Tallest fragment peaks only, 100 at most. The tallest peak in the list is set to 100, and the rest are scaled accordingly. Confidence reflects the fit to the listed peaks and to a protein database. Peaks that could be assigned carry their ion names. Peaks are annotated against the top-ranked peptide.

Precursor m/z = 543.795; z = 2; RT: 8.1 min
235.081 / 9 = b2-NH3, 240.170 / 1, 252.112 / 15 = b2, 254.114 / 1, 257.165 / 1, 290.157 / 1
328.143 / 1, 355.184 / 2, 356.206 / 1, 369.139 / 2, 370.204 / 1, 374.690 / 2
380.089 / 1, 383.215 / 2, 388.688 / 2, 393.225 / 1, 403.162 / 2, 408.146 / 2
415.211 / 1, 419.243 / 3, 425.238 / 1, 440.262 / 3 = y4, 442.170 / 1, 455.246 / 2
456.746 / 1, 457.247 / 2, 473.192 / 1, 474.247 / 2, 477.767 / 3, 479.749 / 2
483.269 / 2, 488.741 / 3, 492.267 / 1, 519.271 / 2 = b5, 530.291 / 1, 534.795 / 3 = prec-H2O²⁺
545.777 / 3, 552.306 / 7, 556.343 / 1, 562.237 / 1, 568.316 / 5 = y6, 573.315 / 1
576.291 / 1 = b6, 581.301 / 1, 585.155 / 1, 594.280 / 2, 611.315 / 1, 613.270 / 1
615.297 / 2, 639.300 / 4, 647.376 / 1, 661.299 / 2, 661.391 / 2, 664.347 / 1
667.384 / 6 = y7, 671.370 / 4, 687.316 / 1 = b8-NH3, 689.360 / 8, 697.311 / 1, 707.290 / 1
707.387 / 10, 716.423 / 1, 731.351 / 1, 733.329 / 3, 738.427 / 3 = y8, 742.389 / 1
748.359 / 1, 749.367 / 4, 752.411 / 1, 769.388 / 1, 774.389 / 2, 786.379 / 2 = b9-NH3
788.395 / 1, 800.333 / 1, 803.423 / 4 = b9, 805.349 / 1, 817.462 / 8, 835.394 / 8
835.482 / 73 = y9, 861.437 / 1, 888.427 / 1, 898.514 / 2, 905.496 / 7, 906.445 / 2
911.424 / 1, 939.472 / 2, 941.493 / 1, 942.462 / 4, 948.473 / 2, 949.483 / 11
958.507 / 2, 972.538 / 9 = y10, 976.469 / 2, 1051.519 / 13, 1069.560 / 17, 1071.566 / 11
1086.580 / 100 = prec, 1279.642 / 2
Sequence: NHPAVGAGVHK
Posterior probability: 99%
Mods: none
Elemental formula: C47H75N17O13
Theoretical neutral mass: 1085.5730 Da
Explained intensity: 52%
Bonds covered: 8 of 10
Order not shown by the fragments: G8-V9, H10-K11

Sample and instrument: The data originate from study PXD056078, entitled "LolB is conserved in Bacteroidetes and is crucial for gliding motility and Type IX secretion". Source organism: Flavobacterium johnsoniae. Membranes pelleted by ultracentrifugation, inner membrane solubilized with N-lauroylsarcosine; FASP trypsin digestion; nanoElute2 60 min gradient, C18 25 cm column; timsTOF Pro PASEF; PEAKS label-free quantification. Digest: trypsin. Mass spectrometer used: timsTOF Pro.